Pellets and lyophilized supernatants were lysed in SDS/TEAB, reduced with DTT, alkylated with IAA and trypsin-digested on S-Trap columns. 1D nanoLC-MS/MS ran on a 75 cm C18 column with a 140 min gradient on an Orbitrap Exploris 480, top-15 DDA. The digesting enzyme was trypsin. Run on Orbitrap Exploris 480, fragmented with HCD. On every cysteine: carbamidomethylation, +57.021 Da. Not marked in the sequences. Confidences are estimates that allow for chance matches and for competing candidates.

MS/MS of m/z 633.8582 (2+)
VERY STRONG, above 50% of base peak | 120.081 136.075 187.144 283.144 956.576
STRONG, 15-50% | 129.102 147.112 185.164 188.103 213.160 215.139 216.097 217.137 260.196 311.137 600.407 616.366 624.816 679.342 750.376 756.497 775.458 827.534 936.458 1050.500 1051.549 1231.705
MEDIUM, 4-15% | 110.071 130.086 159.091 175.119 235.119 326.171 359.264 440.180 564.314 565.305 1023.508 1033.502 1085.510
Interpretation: FYEAGVGAIVLK - confident
Mods: none | Elemental formula: C61H95N13O16 | Theoretical neutral mass: 1265.7020 Da | Intensity explained: 53% | Cleavages seen: 7 of 11 | Neutral mass: 1265.702 Da | Order taken from the database: F1-Y2, G5-V6, G7-I9
Assigned peaks: 147.11 (y1 +K); 260.20 (y2 +L); 359.26 (y3 +V); 600.41 (y6 +GAI); 756.50 (y8 +GV); 827.53 (y9 +A); 956.58 (y10 +E); 311.14 (b2 +FY); 440.18 (b3 +E); 129.10 (y1-H2O); 130.09 (y1-NH3); 283.14 (a2); 185.16 (internal IV-CO); 213.16 (internal IV); 120.08 (imm(F)); 136.08 (imm(Y))
Likely co-fragmented peptide: NTNWADEIFR, charge 2, m/z 633.30; its peaks: 175.12 (y1); 216.10 (b2); 564.31 (y4); 679.34 (y5); 750.38 (y6); 936.46 (y7); 1050.50 (y8)